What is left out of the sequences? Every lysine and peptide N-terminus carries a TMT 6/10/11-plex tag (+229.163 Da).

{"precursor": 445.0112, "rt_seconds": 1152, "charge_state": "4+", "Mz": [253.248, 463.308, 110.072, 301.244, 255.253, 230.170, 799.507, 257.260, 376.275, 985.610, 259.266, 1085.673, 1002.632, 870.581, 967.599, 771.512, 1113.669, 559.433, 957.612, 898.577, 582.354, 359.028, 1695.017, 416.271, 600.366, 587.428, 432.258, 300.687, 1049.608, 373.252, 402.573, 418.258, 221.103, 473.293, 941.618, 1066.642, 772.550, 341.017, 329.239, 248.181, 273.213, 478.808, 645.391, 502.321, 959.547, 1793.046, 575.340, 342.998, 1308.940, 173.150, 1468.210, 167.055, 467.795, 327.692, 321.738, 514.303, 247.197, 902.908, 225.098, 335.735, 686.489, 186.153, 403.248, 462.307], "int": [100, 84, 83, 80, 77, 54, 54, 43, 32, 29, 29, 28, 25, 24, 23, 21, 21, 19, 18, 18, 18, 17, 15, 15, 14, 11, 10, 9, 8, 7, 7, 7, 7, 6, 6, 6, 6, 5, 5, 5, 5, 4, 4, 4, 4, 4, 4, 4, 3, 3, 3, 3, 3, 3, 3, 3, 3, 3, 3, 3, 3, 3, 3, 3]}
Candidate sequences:
- KM(ox)EVSQHSK [0.99]
Molecular formula: C68[13C]12H136N17[15N]3O22S; Calculated mass: 1776.0172 Da; Precursor error: -0.9 ppm; Backbone bonds with an ion: 6 of 8; Residues the ladder does not order: M2-E3, V4-S5
Fragment matches: 463.308 -> y2, 110.072 -> Imm-H, 230.170 -> tag ion, 799.507 -> b3-CH4SO, 376.275 -> y1, 985.610 -> b5-CH4SO, 1113.669 -> b6-CH4SO, 559.433 -> a1, 898.577 -> b4-CH4SO, 582.354 -> y3-H2O, 600.366 -> y3, 587.428 -> b1, 432.258 -> b3++, 300.687 -> y3++, 1049.608 -> b5

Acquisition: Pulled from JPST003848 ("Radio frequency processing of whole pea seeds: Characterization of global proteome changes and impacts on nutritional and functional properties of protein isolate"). The sample material stems from Lathyrus oleraceus subsp. oleraceus. Cleavage enzyme: trypsin. For these measurements the instrument was Q Exactive.